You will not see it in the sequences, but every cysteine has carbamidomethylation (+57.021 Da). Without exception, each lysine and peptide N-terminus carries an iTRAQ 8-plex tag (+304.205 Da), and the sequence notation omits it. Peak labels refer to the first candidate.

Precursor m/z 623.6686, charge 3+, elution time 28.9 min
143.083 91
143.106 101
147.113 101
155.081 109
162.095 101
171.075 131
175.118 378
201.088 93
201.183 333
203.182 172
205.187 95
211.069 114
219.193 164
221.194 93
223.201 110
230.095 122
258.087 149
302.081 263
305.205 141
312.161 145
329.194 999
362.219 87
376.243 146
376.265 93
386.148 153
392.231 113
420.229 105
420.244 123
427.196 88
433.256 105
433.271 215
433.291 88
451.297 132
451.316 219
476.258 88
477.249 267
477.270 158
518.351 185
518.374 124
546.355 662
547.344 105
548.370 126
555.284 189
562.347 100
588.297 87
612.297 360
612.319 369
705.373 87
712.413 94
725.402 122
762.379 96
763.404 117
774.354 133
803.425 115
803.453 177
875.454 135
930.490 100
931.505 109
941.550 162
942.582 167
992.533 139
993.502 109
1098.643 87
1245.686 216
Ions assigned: y1 at 175.118 | y3-NH3 at 312.161 | y3 at 329.194 | b1 at 376.243 | internal-PCAG at 386.148 | y4-NH3 at 427.196 | b2 at 433.271 | a3 at 518.351 | b3 at 546.355 | y6 at 612.319 | y7 at 725.402 | b5 at 803.425 | b7 at 931.505
Peptide: AGLPCAGAAALPADPGR
Est. probability: 0.99
Other candidates: none close
Mods: only the fixed ones
Molecular formula: C73[13C]7H133N24[15N]O24S
Monoisotopic mass: 1867.9881 Da
Intensity explained: 35%
Bond coverage: 9 of 16
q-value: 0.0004
Protein: Cysteine protease (ATG4B, A0ABI7X2D3)
Position in protein: 356-372
Taxon: Felis catus
Precursor neutral mass: 1867.984 Da
Order not shown by the fragments: P4-C5, A6-G7, P12-D14, P15-G16

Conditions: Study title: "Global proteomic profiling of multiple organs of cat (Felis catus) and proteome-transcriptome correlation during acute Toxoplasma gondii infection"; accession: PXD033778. Origin (species): Felis catus. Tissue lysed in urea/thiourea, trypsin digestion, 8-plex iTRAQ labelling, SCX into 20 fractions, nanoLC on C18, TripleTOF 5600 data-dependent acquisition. Sample conditions: time: 7 days post-infection. The protein sample was treated with trypsin for digestion. Measured on TripleTOF 5600.